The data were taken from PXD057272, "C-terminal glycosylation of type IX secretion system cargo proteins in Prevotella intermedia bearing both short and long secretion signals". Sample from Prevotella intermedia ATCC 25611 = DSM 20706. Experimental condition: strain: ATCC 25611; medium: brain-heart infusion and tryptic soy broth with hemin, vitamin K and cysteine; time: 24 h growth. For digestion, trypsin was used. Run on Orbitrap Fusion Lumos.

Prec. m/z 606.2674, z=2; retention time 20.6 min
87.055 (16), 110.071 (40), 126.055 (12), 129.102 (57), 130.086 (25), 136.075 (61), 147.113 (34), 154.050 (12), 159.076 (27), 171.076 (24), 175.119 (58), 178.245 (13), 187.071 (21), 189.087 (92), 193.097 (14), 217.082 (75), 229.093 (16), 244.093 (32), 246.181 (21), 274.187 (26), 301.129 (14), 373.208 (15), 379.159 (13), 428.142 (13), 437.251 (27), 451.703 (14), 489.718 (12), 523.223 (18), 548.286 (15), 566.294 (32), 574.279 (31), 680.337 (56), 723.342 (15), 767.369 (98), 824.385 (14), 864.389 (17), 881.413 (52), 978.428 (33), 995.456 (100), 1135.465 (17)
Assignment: SENNSNEYVR (prob. 99%)
Modifications: none; Chemical formula: C48H74N16O21; Calculated monoisotopic mass: 1210.5214 Da; Mass error: -1.0 ppm; Matched intensity: 65%; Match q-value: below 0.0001; Residues the ladder does not order: S1-E2
Ions assigned:
- 175.119: y1
- 274.187: y2
- 437.251: y3
- 566.294: y4
- 680.337: y5
- 767.369: y6
- 881.413: y7
- 995.456: y8
- 217.082: b2
- 548.286: y4-H2O
- 864.389: y7-NH3
- 978.428: y8-NH3
- 489.718: y8-NH3^2
- 428.142: b4-NH3
- 189.087: a2
- 229.093: int. NN
- 244.093: int. EN
- 87.055: Imm-N
- 136.075: Imm-Y